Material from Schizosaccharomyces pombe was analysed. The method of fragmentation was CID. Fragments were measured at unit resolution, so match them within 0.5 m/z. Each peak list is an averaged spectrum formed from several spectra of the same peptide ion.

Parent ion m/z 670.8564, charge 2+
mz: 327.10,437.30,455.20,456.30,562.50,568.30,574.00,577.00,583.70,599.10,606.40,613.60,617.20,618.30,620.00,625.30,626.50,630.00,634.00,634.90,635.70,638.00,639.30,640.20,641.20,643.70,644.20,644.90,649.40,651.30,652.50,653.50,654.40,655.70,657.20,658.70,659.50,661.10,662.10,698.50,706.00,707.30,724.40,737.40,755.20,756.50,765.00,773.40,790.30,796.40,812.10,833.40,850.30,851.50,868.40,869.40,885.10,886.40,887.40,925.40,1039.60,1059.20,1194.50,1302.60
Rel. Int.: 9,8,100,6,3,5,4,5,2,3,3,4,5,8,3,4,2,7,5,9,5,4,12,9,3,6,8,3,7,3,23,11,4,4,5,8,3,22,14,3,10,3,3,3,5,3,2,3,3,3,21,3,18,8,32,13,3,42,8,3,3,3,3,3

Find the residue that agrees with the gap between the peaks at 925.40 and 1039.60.
Spacing 114.20 -> asparagine (N), residue mass 114.04.

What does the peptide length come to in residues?
The peptide is 12 residues long.

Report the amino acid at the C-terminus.
It is lysine (K).

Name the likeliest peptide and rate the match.
1. STINEDLLPPNK	99%

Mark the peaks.
455.20 = y4, 886.40 = b8, 868.40 = b8-H2O, 618.30 = y11-H2O(2+), 437.30 = y4-H2O, 887.40 = b8 M+1, 456.30 = y4 M+1, 568.30 = y5, 577.00 = y10(2+), 1039.60 = y9, 796.40 = y7, 773.40 = b7, 925.40 = y8, 1194.50 = b11

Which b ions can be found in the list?
b7, b8 and b11.

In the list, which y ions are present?
y4, y5, y7, y8, y9 and y10.

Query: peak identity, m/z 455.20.
It is y4 at m/z 455.20: the last 4 residues (PPNK), charge 1+.